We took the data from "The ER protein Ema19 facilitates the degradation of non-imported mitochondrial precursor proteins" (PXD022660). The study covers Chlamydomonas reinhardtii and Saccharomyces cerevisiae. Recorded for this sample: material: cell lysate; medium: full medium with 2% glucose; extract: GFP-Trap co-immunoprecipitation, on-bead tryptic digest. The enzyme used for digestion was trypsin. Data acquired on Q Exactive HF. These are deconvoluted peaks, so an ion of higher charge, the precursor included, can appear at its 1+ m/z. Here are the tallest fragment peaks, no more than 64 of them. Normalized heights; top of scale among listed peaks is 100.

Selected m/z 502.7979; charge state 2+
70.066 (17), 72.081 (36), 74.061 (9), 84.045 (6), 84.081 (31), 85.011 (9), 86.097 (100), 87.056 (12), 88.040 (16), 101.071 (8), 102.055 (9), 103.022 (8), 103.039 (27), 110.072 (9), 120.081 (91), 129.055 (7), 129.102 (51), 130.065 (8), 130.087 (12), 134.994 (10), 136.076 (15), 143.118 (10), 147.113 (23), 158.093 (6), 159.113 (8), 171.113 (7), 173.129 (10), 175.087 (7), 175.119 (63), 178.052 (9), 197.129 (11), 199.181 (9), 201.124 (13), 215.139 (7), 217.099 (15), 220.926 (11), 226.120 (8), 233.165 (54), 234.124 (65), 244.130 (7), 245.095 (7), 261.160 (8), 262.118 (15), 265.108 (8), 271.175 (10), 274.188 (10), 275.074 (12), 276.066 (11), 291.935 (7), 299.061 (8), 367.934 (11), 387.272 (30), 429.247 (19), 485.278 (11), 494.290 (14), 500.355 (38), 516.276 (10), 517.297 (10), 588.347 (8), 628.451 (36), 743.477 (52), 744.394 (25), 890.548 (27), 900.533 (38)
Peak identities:
86.097: immonium L/I
120.081: immonium F
234.124: a2
175.119: y1
743.477: y6
500.355: y4
72.081: immonium V
628.451: y5
84.081: immonium K-NH3
387.272: y3
890.548: y7
88.040: immonium D
262.118: b2
494.290: parent-NH3++
87.056: a1
274.188: y2
244.130: int. DK
245.095: b2-NH3
158.093: y1-NH3
Interpretation: NFDKLLVR (prob. 99%)
Molecular formula: C46H77N13O12; Monoisotopic mass: 1003.5815 Da; Mass error: -0.2 ppm; Matched intensity: 52%; Bond coverage: 7 of 7; Source protein: H/ACA ribonucleoprotein complex subunit CBF5 (CBF5, P33322); Taxon: Saccharomyces cerevisiae; Neutral mass: 1003.581 Da; Order taken from the database: none